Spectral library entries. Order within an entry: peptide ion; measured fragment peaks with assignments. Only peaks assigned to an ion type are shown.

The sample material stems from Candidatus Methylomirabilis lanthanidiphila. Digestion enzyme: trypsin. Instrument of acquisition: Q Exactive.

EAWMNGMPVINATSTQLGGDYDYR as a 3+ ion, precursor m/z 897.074
136.08	30	Imm-Y
159.09	59	Imm-W
169.13	21	int(PV-CO)
171.11	11	int(LG)
173.09	9	a2
175.12	32	y1
197.13	26	int(PV)
228.13	13	int(IN)
287.14	7	int(NAT)
303.11	7	int(MNG)
310.21	11	int(PVI)
338.18	89	y2
369.15	13	b3-H2O
387.17	12	b3
424.26	9	int(PVIN)
495.29	10	int(PVINA)
616.27	18	y4
671.26	10	b6-H2O
788.32	23	y6
820.31	15	b7
845.34	100	y7
958.42	33	y8
1069.47	7	y9-NH3
1086.49	17	y9
1187.54	18	y10
1274.56	24	y11
1375.62	14	y12
Reliability: 99%

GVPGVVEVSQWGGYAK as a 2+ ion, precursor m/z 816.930
129.10	36	a2
130.09	18	y1-NH3
136.08	37	Imm-Y
147.11	29	y1
159.09	100	Imm-W
201.12	12	y2-NH3
218.15	10	y2
226.16	11	a3
254.15	43	b3
482.26	10	int(PGVVE)
495.25	11	y5
681.34	10	y6
896.43	15	y8
995.49	13	y9
1124.54	31	y10
1223.61	27	y11
Reliability: 95%

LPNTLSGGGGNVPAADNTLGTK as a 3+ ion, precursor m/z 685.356
129.10	2	y1-H2O
130.09	1	y1-NH3
141.10	12	int(PA-CO)
147.11	2	y1
169.10	12	int(PA)
172.07	3	int(GN)
212.10	2	int(PN)
229.09	2	int(GGN)
240.13	3	int(PAA)
248.16	1	y2
295.14	2	int(PNT-H2O)
305.18	6	y3
313.15	2	int(PNT)
355.16	5	int(PAAD)
408.23	2	b4-H2O
418.27	4	y4
426.24	4	b4
511.33	2	a5
519.31	3	y5
521.31	2	b5-H2O
522.29	3	b5-NH3
539.32	5	b5
570.25	1	int(PAADNT)
608.34	2	b6-H2O
633.36	9	y6
740.39	2	b8
748.39	9	y7
797.41	3	b9
801.41	2	y8-H2O
819.42	24	y8
836.43	2	b10-H2O
837.41	1	b10-NH3
854.44	6	b10
890.46	25	y9
940.49	5	a11
968.48	51	b11
987.51	100	y10
1039.55	3	a12
1049.53	1	b12-H2O
1050.52	4	b12-NH3
1067.54	12	b12
Reliability: 99%